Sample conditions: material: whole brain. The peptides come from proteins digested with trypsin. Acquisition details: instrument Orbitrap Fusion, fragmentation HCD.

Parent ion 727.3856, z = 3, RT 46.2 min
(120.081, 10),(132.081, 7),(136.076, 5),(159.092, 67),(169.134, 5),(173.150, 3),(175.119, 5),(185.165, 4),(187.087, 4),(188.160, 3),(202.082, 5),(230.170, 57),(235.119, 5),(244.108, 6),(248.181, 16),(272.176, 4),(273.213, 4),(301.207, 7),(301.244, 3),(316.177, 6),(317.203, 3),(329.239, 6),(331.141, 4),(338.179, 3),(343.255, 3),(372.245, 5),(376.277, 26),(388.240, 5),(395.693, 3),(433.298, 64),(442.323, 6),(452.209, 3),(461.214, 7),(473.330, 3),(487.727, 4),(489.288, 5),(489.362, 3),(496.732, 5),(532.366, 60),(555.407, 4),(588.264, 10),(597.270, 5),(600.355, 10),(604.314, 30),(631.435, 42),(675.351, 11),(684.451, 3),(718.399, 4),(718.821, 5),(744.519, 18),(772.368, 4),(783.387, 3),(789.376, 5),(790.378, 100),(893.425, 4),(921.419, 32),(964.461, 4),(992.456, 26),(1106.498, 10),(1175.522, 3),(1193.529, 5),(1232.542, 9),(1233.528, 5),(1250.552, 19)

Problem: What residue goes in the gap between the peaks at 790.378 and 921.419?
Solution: It works out to 131.041, which fits methionine (M) (residue mass 131.040).

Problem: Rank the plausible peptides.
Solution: [TMT6plex]-SATDADMANSGWLVVGK[TMT6plex] - 0.99

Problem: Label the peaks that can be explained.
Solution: {"immonium W": 159.092, "NS internal": 202.082, "cleaved tag": 230.170, "GW internal": 244.108, "b1": 317.203, "SGW internal": 331.141, "y1": 376.277, "b2": 388.240, "y2": 433.298, "b3": 489.288, "y3": 532.366, "b4": 604.314, "y4": 631.435, "b5": 675.351, "y5": 744.519, "b6-H2O": 772.368, "b6": 790.378, "a7": 893.425, "b7": 921.419, "a8": 964.461, "b8": 992.456, "b9": 1106.498, "b10-H2O": 1175.522, "b10": 1193.529, "b11-H2O": 1232.542, "b11-NH3": 1233.528, "b11": 1250.552}